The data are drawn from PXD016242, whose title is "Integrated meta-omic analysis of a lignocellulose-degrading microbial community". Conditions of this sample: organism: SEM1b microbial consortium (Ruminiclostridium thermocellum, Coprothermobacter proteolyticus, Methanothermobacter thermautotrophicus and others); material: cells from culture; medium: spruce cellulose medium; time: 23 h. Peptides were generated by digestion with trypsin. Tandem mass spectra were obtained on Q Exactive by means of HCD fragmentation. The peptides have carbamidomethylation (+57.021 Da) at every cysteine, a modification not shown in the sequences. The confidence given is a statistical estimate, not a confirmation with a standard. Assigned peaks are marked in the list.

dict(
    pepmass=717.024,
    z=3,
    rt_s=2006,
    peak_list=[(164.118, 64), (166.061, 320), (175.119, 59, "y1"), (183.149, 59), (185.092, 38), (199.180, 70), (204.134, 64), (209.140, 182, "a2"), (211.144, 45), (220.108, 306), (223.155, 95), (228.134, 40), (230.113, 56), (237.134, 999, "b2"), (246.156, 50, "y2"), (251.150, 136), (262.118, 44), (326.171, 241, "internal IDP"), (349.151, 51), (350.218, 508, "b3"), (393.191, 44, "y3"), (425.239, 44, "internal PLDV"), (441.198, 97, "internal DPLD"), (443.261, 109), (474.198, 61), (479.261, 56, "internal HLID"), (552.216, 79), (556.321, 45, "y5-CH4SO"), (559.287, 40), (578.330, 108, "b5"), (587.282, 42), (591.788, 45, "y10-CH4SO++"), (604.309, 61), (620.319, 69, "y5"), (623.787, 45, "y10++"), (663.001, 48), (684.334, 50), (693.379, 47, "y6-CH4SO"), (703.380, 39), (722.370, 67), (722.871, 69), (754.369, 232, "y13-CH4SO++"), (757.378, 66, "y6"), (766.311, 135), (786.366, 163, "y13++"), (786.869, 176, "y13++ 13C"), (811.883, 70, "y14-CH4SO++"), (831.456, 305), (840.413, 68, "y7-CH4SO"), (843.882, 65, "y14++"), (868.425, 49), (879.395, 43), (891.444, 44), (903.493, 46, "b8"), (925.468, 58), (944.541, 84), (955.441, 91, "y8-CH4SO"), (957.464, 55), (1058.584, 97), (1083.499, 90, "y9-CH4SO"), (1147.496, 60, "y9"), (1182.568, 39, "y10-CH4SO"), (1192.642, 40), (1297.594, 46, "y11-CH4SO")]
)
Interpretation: VHLIDPLDVQDM(ox)HNLM(ox)AR, near certain, 99%
Mods: oxidation on M12 and oxidation on M16 | Calculated mass: 2148.0456 Da | Intensity explained: 57% | Cleavages seen: 11 of 17 | Residues the ladder does not order: V1-H2, P6-D8, Q10-M12, N14-L15